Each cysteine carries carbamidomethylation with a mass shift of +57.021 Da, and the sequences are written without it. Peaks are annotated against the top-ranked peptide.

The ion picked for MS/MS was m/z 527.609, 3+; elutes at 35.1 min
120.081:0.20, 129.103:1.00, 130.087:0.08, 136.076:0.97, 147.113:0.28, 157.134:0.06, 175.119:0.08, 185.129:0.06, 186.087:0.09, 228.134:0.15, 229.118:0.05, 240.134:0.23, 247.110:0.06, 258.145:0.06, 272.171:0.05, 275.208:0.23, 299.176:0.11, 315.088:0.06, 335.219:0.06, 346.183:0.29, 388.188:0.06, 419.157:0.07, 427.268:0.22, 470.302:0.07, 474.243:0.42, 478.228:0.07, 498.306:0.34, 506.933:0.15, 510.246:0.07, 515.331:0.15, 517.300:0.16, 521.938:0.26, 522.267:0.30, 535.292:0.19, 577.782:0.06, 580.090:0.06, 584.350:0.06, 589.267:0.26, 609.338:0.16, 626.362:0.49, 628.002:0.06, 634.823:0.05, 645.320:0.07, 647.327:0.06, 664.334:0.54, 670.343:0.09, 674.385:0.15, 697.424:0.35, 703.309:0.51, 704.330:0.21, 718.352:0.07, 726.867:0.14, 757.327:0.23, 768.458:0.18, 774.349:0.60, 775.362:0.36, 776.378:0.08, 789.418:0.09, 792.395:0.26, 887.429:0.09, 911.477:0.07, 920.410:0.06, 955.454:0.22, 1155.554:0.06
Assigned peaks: y1 at 147.113 | y2 at 275.208 | y4 at 535.292 | y5 at 664.334 | y6 at 792.395 | y7 at 955.454 | y7^2+ at 478.228 | y9^2+ at 577.782 | y12^2+ at 726.867 | b4 at 427.268 | b5 at 498.306 | b6 at 626.362 | b7 at 789.418 | y1-H2O at 129.103 | y1-NH3 at 130.087 | y6-NH3 at 775.362 | y6-NH3^2+ at 388.188 | y12-NH3^2+ at 718.352 | b6-NH3 at 609.338 | prec-NH3^3+ at 521.938 | internal-AL-CO at 157.134 | internal-AL at 185.129 | internal-NA at 186.087 | internal-EK-H2O at 240.134 | internal-EK at 258.145 | Y immonium at 136.076 | prec-NH3^3+ iso1 at 522.267
Best candidate: KNALAQYQEMEKK
Probability: 99%
Formula: C68H113N19O22S
Backbone bonds with an ion: 9 of 12
Source protein: BBSome complex member BBS4 (BBS4, Q96RK4)
Location: 389-401
Taxon: Homo sapiens
Measured neutral mass: 1579.805 Da

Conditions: The biological source of the sample is Homo sapiens. For digestion, trypsin was used. For these spectra the fragmentation method was HCD.